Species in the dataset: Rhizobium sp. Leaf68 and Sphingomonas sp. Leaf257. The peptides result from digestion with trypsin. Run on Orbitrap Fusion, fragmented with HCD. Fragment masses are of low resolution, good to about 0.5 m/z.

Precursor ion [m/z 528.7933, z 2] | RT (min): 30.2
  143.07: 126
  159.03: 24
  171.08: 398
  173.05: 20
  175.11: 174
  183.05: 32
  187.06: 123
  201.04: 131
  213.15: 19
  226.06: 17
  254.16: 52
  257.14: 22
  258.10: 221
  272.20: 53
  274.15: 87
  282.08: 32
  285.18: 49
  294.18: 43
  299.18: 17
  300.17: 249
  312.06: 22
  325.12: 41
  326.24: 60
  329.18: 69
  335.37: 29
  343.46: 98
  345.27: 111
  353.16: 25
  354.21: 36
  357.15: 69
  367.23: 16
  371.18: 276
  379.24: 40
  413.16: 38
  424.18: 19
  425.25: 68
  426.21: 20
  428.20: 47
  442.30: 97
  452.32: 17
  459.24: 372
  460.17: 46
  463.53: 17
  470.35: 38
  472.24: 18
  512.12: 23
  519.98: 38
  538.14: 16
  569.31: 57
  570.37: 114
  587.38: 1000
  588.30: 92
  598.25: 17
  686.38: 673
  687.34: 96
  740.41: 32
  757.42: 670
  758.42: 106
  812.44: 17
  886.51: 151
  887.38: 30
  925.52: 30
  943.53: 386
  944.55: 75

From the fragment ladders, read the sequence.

For precursor m/z 528.7933 and charge 2+: neutral mass 1055.572 Da.

y-ion series, C-terminus onward, starting at 19.018 (water plus a proton):
y1 175.11: +156.09 = R
y2 274.15: +99.04 = V
y3 345.27: +71.12 = A
y4 459.24: +113.97 = N
y5 587.38: +128.14 = K/Q
y6 686.38: +99.00 = V
y7 757.42: +71.04 = A
y8 886.51: +129.09 = E
y9 943.53: +57.02 = G
From the last y ion to the intact peptide (MH+): 113.05 = L/I

Beginning at a proton (1.007), read the b ions from the N-terminus:
b2 171.08: +170.07 = tentatively A + V, or G + L/I, order unknown
b3 300.17: +129.09 = E
b4 371.18: +71.01 = A
b5 470.35: +99.17 = V

The matching peptide is LGEAVQNAVR; 1055.572 Da is its calculated mass. Caveat: nothing in these steps tells L from I or K from Q.

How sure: 99%
Fragment annotation: 587.38 [y5]; 686.38 [y6]; 757.42 [y7]; 171.08 [b2]; 943.53 [y9]; 459.24 [y4]; 371.18 [b4]; 300.17 [b3]; 175.11 [y1]; 886.51 [y8]; 143.07 [a2]; 570.37 [y5-NH3 or a6]; 345.27 [y3]; 758.42 [y7 13C]; 442.30 [a5 or y4-NH3]; 687.34 [y6 13C]; 588.30 [y5 13C]; 274.15 [y2]; 944.55 [y9 13C]; 569.31 [y5-H2O]; 272.20 [a3]; 460.17 [y4 13C]; 294.18 [y5++]; 379.24 [y7++]; 470.35 [b5]; 740.41 [y7-NH3]; 282.08 [b3-H2O]; 925.52 [y9-H2O]; 887.38 [y8 13C]; 353.16 [b4-H2O]; 257.14 [y2-NH3]